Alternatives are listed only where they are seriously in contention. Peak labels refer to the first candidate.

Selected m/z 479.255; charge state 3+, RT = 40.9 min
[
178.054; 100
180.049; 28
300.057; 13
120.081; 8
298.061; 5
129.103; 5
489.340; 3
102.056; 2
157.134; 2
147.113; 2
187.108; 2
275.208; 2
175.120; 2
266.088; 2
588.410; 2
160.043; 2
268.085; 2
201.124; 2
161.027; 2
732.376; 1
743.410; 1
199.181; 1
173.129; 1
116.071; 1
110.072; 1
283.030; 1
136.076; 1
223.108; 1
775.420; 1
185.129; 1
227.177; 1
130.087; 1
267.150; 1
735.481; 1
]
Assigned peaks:
147.113	y1
275.208	y2
489.340	y4
588.410	y5
735.481	y6
129.103	y1-H2O
130.087	y1-NH3
116.071	a1
102.056	imm(E)
120.081	imm(F)
Proposed peptides:
* [Acetyl]-TNAENEFVTIKK [very low]
Measured neutral mass: 1434.743 Da

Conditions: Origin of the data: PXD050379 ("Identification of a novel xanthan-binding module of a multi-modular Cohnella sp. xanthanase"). organism=Cohnella sp. Sample details: strain: 56 VKM B-36720; genome: JAZDQE000000000; material: culture supernatant (secretome); extract: in-gel tryptic digest. The peptides result from digestion with trypsin. Mass spectrometer: Q Exactive HF. Fragmentation method: HCD.